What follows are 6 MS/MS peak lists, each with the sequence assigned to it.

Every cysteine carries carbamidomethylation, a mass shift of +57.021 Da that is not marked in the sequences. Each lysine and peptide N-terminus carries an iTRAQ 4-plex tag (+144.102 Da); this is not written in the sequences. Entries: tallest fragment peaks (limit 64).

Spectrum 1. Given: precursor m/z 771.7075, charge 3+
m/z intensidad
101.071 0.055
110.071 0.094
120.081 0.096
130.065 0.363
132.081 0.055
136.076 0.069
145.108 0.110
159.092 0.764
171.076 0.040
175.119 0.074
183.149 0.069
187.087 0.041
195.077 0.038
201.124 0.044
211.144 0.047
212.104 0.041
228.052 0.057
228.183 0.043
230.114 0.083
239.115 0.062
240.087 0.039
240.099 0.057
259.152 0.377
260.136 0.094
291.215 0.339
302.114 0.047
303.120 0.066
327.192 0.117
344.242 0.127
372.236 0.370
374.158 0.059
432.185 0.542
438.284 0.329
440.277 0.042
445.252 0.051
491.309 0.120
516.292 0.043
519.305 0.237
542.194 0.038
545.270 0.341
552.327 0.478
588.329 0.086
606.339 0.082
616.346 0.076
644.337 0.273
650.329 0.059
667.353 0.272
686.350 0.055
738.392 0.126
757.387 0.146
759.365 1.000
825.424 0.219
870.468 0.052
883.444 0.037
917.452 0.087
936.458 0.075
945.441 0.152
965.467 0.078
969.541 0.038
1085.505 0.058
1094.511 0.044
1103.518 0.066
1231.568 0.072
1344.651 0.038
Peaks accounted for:
291.215  y1
438.284  y2
552.327  y3
667.353  y4
738.392  y5
825.424  y6
260.136  b1
432.185  b3
545.270  b4
644.337  b5
759.365  b6
945.441  b7
650.329  y4-NH3
936.458  y7-NH3
616.346  a5
917.452  a7
212.104  internal TQ-H2O
230.114  internal TQ
302.114  internal DW
101.071  Q immonium
120.081  F immonium
159.092  W immonium
145.108  intact tag
Ranking:
1. DGDLVDWWTQQSAN[Deamidated]NFK (very high)

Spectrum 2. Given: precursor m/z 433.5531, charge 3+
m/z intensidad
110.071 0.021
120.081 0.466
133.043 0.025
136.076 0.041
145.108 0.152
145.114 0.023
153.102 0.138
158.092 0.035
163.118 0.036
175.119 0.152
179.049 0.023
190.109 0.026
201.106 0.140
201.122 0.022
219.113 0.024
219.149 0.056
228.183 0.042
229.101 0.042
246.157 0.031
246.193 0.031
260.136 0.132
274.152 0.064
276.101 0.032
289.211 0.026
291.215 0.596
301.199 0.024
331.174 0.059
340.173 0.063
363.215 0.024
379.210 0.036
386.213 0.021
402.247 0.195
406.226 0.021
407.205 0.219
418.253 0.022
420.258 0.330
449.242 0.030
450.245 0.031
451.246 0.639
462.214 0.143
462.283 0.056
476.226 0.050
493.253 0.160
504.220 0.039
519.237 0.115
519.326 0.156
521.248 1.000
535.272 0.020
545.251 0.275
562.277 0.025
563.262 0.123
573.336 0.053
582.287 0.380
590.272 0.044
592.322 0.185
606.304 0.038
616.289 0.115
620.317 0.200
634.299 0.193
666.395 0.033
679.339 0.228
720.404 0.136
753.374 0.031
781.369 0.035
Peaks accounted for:
291.215  y1
451.246  y2
582.287  y3
679.339  y4
340.173  y4^2+
260.136  b1
407.205  b2
521.248  b3
620.317  b4
504.220  b3-NH3
379.210  a2
493.253  a3
592.322  a4
201.106  internal PM-CO
229.101  internal PM
120.081  F immonium
133.043  C(cam) immonium
145.108  intact tag
Ranking:
1. N[Deamidated]FNVPMCK (very high)

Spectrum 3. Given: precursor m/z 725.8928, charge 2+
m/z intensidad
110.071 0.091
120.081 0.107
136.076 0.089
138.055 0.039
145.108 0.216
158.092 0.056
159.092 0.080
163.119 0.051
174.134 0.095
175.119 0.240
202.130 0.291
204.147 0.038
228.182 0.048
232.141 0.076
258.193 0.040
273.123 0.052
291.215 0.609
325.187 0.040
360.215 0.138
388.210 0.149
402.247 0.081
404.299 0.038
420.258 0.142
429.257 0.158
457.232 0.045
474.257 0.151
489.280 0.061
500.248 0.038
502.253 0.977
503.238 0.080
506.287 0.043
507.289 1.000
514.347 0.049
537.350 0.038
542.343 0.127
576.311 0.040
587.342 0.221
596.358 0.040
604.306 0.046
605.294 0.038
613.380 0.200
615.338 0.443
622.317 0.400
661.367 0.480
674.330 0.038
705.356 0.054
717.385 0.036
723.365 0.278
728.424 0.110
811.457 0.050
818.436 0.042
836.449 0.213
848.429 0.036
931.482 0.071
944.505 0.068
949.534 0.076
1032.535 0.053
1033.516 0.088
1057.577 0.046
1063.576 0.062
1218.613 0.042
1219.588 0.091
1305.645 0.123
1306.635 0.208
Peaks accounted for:
291.215  y1
420.258  y2
507.289  y3
622.317  y4
723.365  y5
836.449  y6
949.534  y7
1063.576  y8
202.130  b1
388.210  b2
502.253  b3
615.338  b4
728.424  b5
944.505  b7
402.247  y2-H2O
489.280  y3-H2O
604.306  y4-H2O
605.294  y4-NH3
705.356  y5-H2O
818.436  y6-H2O
811.457  b6-H2O
174.134  a1
360.215  a2
474.257  a3
587.342  a4
717.385  p-NH3^2+
159.092  W immonium
145.108  intact tag
Ranking:
1. GWNILTN[Deamidated]SEK (very high)

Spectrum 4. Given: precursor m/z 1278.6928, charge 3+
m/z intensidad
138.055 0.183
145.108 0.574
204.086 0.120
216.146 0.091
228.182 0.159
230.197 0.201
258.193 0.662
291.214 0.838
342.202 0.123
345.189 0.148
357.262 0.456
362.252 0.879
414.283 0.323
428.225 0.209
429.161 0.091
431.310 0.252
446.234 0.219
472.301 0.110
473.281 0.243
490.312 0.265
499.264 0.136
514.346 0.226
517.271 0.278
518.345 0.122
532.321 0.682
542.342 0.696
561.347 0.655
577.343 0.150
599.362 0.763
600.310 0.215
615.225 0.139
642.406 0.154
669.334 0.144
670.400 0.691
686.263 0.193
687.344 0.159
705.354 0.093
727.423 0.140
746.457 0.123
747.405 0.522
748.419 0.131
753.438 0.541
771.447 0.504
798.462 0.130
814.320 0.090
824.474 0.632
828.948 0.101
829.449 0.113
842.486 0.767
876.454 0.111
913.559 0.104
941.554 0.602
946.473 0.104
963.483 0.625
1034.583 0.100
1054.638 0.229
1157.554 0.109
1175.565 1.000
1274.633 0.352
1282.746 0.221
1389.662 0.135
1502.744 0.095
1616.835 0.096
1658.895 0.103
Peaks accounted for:
291.214  y1
362.252  y2
577.343  y5
1034.583  y10
828.948  y17^2+
1658.895  y33^2+
216.146  b1
345.189  b2
446.234  b3
517.271  b4
705.354  b6
428.225  b3-H2O
499.264  b4-H2O
600.310  b5-H2O
687.344  b6-H2O
145.108  intact tag
829.449  y17^2+ M+1
Ranking:
1. AETATSPTSGVISLAATTTKPPGSGQVAAAMIGSAAK as its M+1 isotope (high)

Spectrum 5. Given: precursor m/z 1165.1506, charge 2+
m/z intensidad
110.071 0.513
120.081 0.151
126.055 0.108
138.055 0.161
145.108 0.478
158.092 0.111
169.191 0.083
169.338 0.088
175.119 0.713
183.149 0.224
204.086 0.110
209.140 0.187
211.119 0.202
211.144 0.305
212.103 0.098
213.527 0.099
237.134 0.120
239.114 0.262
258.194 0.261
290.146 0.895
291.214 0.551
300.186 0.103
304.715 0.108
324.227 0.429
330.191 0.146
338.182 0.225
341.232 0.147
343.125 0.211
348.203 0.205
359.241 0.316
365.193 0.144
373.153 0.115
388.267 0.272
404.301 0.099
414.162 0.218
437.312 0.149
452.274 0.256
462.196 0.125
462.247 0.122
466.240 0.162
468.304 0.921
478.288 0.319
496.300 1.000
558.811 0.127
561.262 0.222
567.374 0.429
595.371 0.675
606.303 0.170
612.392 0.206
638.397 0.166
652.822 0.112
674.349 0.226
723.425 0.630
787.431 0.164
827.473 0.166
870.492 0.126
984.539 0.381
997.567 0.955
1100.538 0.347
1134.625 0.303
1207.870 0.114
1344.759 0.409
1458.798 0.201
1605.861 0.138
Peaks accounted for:
175.119  y1
290.146  y2
462.196  y4
561.262  y5
674.349  y6
787.431  y7
997.567  y9
1134.625  y10
1344.759  y12
1458.798  y13
1605.861  y14
258.194  b1
359.241  b2
496.300  b3
595.371  b4
723.425  b5
870.492  b6
984.539  b7
158.092  y1-NH3
558.811  y10-H2O^2+
341.232  b2-H2O
478.288  b3-H2O
468.304  a3
567.374  a4
183.149  internal PI-CO
209.140  internal HV-CO
211.119  internal TH-CO
211.144  internal PI
212.103  internal NP
237.134  internal HV
239.114  internal TH
324.227  internal PII
338.182  internal THV
348.203  internal PIH
365.193  internal HVQ
437.312  internal PIII
462.247  internal NPIH
466.240  internal THVQ
110.071  H immonium
120.081  F immonium
145.108  intact tag
Ranking:
1. ITHVQFNPIHPIIIVGDDR as its M+1 isotope (very high)

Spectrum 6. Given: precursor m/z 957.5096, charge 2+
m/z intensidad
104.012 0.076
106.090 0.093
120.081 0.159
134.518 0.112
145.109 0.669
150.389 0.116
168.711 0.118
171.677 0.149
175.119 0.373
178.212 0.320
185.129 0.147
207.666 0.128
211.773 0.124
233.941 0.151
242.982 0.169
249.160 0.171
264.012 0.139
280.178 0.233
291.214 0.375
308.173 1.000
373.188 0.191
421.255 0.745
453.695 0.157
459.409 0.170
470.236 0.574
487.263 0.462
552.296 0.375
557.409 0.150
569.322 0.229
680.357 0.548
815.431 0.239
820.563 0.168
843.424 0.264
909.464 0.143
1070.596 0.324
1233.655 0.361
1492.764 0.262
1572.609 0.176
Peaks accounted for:
175.119  y1
487.263  y4
815.431  y7
1070.596  y10
1233.655  y11
1492.764  y13
308.173  b1
421.255  b2
552.296  b3
680.357  b4
843.424  b5
373.188  y3-NH3
470.236  y4-NH3
280.178  a1
185.129  internal IA
145.109  intact tag
Ranking:
1. YIMQYIAAITNPSQR as its M+1 isotope (very high)

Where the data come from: Species: Mus musculus. Recorded for this sample: material: sperm; itraq mix: Cmtm4 knockout and wild type. Digestion enzyme: trypsin. The peptides were measured on Q Exactive.